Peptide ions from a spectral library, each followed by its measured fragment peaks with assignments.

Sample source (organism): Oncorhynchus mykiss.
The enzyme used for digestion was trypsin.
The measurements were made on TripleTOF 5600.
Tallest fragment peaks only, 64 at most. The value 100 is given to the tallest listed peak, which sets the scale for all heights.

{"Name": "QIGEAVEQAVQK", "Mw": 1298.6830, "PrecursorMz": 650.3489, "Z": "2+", "peaks": [[212.103,12.3],[213.115,12.3],[214.158,37.3,"a2"],[215.143,12.3],[224.160,12.3],[225.127,24.7,"b2-NH3"],[228.134,18.5,"internal VQ"],[229.118,12.3,"internal VE"],[239.133,12.3],[240.092,12.3],[243.136,37.3],[246.154,18.5],[258.106,18.5,"internal EQ"],[258.146,31.2,"y2-NH3"],[270.120,18.5],[275.171,18.5,"y2"],[327.142,12.7],[330.127,30.9],[382.219,18.5],[410.196,18.5,"b4-H2O"],[411.183,18.9,"b4-NH3"],[428.209,39.7,"b4"],[445.280,24.7,"y4"],[482.226,25.0,"b5-NH3"],[568.304,18.5],[580.307,24.7,"b6-H2O"],[598.288,18.9],[641.344,44.1,"precursor-H2O++"],[656.386,20.8],[702.386,89.7,"y6"],[709.362,37.0,"b7-H2O"],[755.371,43.5],[784.375,18.5],[787.446,23.3],[801.437,30.8,"y7"],[818.385,18.8],[838.406,18.6,"b8-NH3"],[870.443,18.8],[871.480,24.7],[872.478,55.9,"y8"],[872.547,18.5],[890.353,18.5],[901.479,18.5],[908.446,25.0,"b9-H2O"],[926.463,18.5,"b9"],[930.415,18.5],[969.476,51.9],[996.461,12.3],[1001.527,12.3,"y9"],[1007.539,18.5],[1023.533,12.3],[1027.500,12.6],[1038.519,12.8],[1056.545,30.8],[1058.529,100.0,"y10"],[1098.503,25.3],[1099.528,25.3],[1298.621,6.2],[1370.739,6.2],[1375.590,6.2],[1400.368,6.2],[1405.383,6.2],[1470.646,6.2],[1487.716,6.6]]}
P(correct): 99%

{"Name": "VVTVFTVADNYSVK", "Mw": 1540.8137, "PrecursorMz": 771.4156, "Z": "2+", "peaks": [[226.117,19.8],[230.118,20.3],[246.166,19.8],[251.147,19.8],[254.191,29.7],[256.159,19.8],[258.118,19.8],[261.164,19.8],[282.198,40.1],[300.191,40.1,"b3"],[332.136,19.8],[348.193,50.0,"internal TVF"],[357.164,19.8],[361.147,19.8],[372.223,49.5],[381.247,30.8,"b4-H2O"],[388.189,19.8],[475.259,26.2],[496.279,19.8,"y4"],[573.748,19.8],[577.092,19.8],[592.258,19.8],[616.275,19.8],[632.866,19.8],[661.301,19.8],[665.266,19.8],[683.286,19.8],[690.311,19.8],[713.370,20.3,"y13-NH3++"],[716.297,19.8],[725.334,32.0],[735.295,20.3],[742.673,19.8],[796.405,79.8],[895.445,100.0,"y8"],[927.468,19.8],[994.481,30.2],[996.496,91.2,"y9"],[996.558,30.2],[1125.555,29.7,"y10-H2O"],[1126.573,19.8],[1143.497,7.0],[1143.565,80.2,"y10"],[1143.632,30.2],[1144.554,19.8],[1208.577,20.3],[1238.587,19.8],[1242.679,19.8],[1260.627,19.8],[1313.657,19.8],[1343.679,39.6,"y12"],[1344.665,29.7],[1344.737,30.3],[1346.599,19.8],[1379.583,19.8],[1410.671,20.3],[1415.627,19.8],[1491.486,10.5]]}
P(correct): 99%

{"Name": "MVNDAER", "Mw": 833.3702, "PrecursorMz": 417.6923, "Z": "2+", "peaks": [[203.122,27.9,"a2"],[230.084,1.1],[231.118,7.3,"b2"],[262.142,1.1],[269.125,1.5],[288.202,1.1],[289.207,2.2],[329.157,1.3],[345.160,1.3,"b3"],[375.195,7.9,"y3"],[399.836,1.1],[408.690,1.3,"precursor-H2O++"],[490.221,7.3,"y4"],[501.230,1.2],[521.253,1.1],[587.240,6.6,"y5-NH3"],[604.267,100.0,"y5"],[615.237,3.9],[631.284,1.1],[632.292,1.5],[649.290,3.2],[686.320,2.4,"y6-NH3"],[703.333,27.4,"y6"],[704.345,1.3],[713.331,2.1],[714.302,1.7],[759.347,1.3]]}
P(correct): 99%